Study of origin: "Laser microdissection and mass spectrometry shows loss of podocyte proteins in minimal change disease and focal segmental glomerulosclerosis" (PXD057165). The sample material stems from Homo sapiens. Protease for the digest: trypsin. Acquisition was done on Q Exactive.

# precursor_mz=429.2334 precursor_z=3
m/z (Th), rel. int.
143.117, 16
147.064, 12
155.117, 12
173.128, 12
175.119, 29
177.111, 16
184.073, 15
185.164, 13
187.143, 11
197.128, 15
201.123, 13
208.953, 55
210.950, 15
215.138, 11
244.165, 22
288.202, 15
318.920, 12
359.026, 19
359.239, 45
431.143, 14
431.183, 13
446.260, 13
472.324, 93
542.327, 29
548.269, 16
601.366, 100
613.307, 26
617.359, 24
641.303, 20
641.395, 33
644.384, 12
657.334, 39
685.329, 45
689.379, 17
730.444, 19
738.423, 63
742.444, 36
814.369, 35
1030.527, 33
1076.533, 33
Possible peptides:
* (+26)-TKYEHELALR [strong]
PTMs: an acetaldehyde adduct on the N-terminus | Monoisotopic mass: 1284.6826 Da | Precursor error: -3.3 ppm | Explained intensity: 48% | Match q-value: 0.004 | Protein match: Keratin, type I cytoskeletal 16 (KRT16, P08779) | Protein's organism: Homo sapiens | Residues the ladder does not order: T1-K2, Y3-E4
Assignments: 601.366 = y5, 472.324 = y4, 738.423 = y6, 685.329 = b5, 359.239 = y3, 657.334 = a5, 814.369 = b6, 1030.527 = y8, 175.119 = y1, 548.269 = b4, 288.202 = y2